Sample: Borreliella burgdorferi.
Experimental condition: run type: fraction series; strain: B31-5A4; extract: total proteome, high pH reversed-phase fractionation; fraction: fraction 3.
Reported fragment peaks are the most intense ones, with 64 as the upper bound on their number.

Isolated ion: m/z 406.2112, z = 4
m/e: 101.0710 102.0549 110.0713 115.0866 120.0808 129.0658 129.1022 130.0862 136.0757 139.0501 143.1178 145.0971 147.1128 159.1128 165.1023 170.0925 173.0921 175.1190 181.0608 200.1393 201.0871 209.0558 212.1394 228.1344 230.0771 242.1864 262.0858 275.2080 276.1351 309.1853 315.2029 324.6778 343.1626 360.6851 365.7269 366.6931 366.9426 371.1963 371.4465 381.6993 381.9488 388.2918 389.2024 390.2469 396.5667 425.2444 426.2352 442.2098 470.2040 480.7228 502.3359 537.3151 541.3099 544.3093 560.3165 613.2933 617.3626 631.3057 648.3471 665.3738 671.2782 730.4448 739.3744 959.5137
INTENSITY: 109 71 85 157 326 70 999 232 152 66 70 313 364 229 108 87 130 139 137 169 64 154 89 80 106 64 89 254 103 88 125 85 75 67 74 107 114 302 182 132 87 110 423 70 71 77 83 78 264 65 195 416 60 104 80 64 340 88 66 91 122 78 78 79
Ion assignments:
147.1128: y1+
275.2080: y2+
388.2918: y3+
502.3359: y4+
617.3626: y5+
309.1853: y5++
730.4448: y6+
365.7269: y6++
959.5137: y8+
544.3093: y9++
425.2444: y11+++
262.0858: b2+
129.1022: y1-H2O+
130.0862: y1-NH3+
315.2029: int. SVK
343.1626: int. N(deam)NI
Matches:
1) NM(ox)SSVKN(deam)NIDNIKK | 50%
2) NM(ox)SSVKNN(deam)IDNIKK | 45%
The doubt is over which residue is modified.
Observed mass: 1620.816 Da